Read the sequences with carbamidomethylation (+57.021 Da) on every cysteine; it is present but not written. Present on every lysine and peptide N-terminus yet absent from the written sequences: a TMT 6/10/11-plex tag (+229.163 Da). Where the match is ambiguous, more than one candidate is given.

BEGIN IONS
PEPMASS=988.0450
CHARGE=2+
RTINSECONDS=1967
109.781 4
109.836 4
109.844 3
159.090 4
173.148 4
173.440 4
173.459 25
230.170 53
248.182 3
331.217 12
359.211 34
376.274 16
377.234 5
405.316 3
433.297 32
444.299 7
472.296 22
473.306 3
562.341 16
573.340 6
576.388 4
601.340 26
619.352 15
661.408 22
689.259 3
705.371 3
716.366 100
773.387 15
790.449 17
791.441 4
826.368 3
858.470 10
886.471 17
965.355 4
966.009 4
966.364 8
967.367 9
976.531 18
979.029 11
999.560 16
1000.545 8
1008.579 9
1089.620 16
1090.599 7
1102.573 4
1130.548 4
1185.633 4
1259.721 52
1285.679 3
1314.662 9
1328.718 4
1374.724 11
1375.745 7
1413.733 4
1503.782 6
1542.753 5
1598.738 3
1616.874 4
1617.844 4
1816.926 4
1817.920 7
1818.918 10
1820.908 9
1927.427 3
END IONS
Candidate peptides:
  EIEN(deam)GILWEVEGK | confident, 99%
Modified residues: deamidation on N4; Calculated mass: 1974.0716 Da; Precursor error: +2.0 ppm; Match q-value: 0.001; Residues whose order the peaks leave open: none
Annotation: 159.09 (immonium W) | 230.17 (whole tag) | 331.22 (a1) | 359.21 (b1) | 376.27 (y1) | 433.30 (y2) | 444.30 (a2) | 472.30 (b2) | 562.34 (y3) | 573.34 (a3) | 601.34 (b3) | 661.41 (y4) | 716.37 (b4) | 773.39 (b5) | 790.45 (y5) | 886.47 (b6) | 976.53 (y6) | 979.03 (prec-H2O^2) | 999.56 (b7) | 1089.62 (y7) | 1185.63 (b8) | 1259.72 (y9) | 1314.66 (b9) | 1413.73 (b10) | 1503.78 (y11) | 1616.87 (y12)

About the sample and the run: The sample was taken from Arabidopsis thaliana. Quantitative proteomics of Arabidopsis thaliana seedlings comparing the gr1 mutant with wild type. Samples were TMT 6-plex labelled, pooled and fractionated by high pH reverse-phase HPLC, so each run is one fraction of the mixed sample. The sample: material: seedling. The protein sample was treated with trypsin for digestion. Spectra were acquired by HCD fragmentation; the instrument was Q Exactive.